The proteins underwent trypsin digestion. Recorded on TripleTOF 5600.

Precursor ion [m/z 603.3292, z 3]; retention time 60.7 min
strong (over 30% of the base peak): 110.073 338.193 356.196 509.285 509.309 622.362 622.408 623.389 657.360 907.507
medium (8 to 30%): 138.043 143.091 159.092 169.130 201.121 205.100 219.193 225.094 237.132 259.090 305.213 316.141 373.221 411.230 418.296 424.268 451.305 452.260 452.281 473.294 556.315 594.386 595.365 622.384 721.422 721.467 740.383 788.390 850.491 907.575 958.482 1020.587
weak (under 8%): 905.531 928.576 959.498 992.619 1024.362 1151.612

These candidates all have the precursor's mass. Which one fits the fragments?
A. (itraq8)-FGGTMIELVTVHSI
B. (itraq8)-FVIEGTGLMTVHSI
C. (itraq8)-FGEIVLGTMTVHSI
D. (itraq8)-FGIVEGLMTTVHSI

The answer is D, (itraq8)-FGIVEGLMTTVHSI.

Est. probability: 0.99
Labelled peaks:
| m/z | ion |
|---|---|
| 356.196 | y3 |
| 556.315 | y5 |
| 657.360 | y6 |
| 788.390 | y7 |
| 452.281 | b1 |
| 509.309 | b2 |
| 622.384 | b3 |
| 721.467 | b4 |
| 850.491 | b5 |
| 907.507 | b6 |
| 1020.587 | b7 |
| 201.121 | y2-H2O |
| 594.386 | a3 |
| 110.073 | imm. H |
| 305.213 | cleaved tag |